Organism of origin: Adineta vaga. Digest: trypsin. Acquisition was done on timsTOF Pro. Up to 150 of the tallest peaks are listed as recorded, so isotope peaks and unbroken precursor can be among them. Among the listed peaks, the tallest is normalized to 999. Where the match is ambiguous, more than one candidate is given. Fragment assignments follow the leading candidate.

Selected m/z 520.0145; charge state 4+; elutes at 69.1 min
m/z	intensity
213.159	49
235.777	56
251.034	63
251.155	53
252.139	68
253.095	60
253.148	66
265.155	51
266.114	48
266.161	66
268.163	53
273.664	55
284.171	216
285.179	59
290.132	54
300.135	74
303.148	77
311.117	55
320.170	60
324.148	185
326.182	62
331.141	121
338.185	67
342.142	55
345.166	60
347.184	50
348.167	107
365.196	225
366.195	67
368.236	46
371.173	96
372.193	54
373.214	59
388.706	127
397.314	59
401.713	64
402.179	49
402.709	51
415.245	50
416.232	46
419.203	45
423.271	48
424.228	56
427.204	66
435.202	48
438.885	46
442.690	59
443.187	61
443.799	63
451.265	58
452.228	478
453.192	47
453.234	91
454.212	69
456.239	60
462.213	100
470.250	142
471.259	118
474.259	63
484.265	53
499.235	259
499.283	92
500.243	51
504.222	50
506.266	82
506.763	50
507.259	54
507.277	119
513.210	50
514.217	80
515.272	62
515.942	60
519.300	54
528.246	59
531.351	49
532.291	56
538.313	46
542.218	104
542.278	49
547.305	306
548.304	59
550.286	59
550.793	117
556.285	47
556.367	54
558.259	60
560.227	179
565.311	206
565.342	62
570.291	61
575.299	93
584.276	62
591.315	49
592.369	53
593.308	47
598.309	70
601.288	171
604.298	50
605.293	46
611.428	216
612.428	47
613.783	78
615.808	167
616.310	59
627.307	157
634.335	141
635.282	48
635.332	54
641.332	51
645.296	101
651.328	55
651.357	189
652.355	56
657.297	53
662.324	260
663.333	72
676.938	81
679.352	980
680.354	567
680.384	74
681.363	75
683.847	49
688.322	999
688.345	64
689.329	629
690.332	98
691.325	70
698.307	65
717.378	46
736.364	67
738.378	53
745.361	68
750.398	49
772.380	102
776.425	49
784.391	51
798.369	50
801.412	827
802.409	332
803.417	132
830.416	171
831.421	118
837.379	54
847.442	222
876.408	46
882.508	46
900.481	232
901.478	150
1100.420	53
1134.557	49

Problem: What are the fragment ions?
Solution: 284.171 y2, 470.250 y3, 601.288 y4, 688.322 y5, 801.412 y6, 900.481 y7, 550.286 y9++, 615.808 y10++, 651.328 y11++, 365.196 b3, 452.228 b4, 565.311 b5, 679.352 b6, 388.706 b7++, 847.442 b8, 424.228 b8++, 266.161 y2-H2O, 584.276 y4-NH3, 784.391 y6-NH3, 506.266 y8-NH3++, 347.184 b3-H2O, 348.167 b3-NH3, 435.202 b4-NH3, 547.305 b5-H2O, 662.324 b6-NH3, 830.416 b8-NH3, 651.357 a6, 213.159 int. VL, 300.135 int. PAM, 320.170 int. LHS-H2O, 324.148 int. WH, 331.141 int. MAQ, 338.185 int. LHS, 371.173 int. PAMA, 402.179 int. AMAQ, 451.265 int. LHSI, 499.235 int. PAMAQ, 542.218 int. SMWH, 366.195 b3 13C, 453.234 b4 13C, 500.243 int. PAMAQ 13C, 548.304 b5-H2O 13C, 616.310 y10++ 13C, 652.355 a6 13C, 663.333 b6-NH3 13C, 680.354 b6 13C, 681.363 b6 13C2, 689.329 y5 13C, 690.332 y5 13C2, 802.409 y6 13C, 803.417 y6 13C2, 831.421 b8-NH3 13C, 901.478 y7 13C

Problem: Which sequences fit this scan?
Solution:
  NLHSINPAMAQVLSMWHK [0.99]